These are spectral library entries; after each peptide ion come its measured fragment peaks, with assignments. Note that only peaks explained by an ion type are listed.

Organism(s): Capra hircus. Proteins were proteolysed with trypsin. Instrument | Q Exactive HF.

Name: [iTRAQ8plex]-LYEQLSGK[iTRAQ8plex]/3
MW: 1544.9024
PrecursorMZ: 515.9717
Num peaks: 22
101.07 255 imm(Q)
102.05 285 imm(E)
136.08 638 imm(Y)
145.06 36 internal-SG
226.16 31 y1++
240.10 106 internal-EQ-H2O
258.11 27 internal-EQ
305.21 196 intact tag
390.30 99 a1
418.29 999 b1
451.31 138 y1
508.34 310 y2
553.36 135 a2
577.36 27 y3-H2O
581.36 501 b2
595.37 396 y3
682.41 83 a3
708.45 76 y4
710.40 377 b3
810.46 56 a4
819.48 19 y5-NH3
838.46 225 b4
Match confidence: 0.99

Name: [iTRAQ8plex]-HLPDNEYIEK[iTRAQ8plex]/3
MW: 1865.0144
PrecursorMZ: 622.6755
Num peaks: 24
102.06 83 imm(E)
110.07 317 imm(H)
136.08 563 imm(Y)
221.64 215 b1++
244.09 56 internal-NE
278.18 85 b2++
305.21 235 intact tag
384.22 91 b4++
414.27 242 a1
420.24 56 y4-NH3++
441.24 129 b5++
442.27 999 b1
451.31 477 y1
456.17 221 internal-PDNE
505.76 247 b6++
527.36 176 a2
555.35 485 b2
562.34 138 y2-H2O
580.36 287 y2
693.44 145 y3
767.43 76 b4
856.50 46 y4
881.48 49 b5
1010.52 86 b6
Match confidence: 0.99

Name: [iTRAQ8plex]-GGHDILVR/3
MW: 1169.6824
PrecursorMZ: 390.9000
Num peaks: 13
110.07 999 imm(H)
158.09 54 y1-NH3
175.12 193 y1
257.16 69 y2-NH3
274.19 48 y2
278.66 70 b3++
336.17 166 b4++
342.20 31 internal-DIL
362.23 213 b1
387.27 87 y3
419.25 342 b2
500.36 123 y4
615.38 141 y5
Match confidence: 0.99

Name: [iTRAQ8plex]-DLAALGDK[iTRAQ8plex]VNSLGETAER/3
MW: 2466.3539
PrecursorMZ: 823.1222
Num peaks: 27
158.09 47 y1-NH3
173.09 48 internal-TA
175.12 428 y1
300.16 103 internal-LGE
304.16 56 y2
358.18 50 y3-NH3
375.20 64 y3
420.24 999 b1
459.22 53 y4-NH3
476.25 248 y4
505.32 115 a2
533.32 316 b2
576.36 93 a3
604.36 491 b3
645.28 50 y6-NH3
662.31 277 y6
675.40 422 b4
754.42 114 y11++
775.39 118 y7
788.49 202 b5
862.43 170 y8
896.99 48 y14++
959.45 68 y9-NH3
960.53 241 b7
976.47 426 y9
1075.53 214 y10
1679.89 62 y13
Match confidence: 0.99